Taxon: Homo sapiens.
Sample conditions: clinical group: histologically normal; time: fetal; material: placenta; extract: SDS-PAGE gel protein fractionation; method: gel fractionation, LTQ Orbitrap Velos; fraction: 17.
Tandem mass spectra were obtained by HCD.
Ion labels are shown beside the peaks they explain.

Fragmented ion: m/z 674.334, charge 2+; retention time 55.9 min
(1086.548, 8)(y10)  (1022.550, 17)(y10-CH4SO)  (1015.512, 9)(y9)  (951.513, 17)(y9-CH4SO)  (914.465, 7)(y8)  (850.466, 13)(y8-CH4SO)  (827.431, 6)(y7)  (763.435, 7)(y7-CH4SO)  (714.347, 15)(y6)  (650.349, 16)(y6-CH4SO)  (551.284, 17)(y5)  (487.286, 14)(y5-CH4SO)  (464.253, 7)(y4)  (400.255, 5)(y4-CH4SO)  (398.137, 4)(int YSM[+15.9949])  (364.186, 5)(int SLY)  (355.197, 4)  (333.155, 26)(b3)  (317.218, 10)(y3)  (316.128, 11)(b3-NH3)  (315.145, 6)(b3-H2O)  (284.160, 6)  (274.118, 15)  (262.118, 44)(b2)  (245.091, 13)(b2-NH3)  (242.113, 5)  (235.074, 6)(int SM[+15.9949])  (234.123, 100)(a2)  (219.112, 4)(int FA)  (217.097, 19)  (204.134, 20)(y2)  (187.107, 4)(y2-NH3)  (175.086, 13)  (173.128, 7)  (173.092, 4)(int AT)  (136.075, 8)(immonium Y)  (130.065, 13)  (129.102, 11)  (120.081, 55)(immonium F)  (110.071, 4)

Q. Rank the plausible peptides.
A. NFATSLYSM[+15.9949]IKG
Estimated confidence: 0.99
Competing matches: none in contention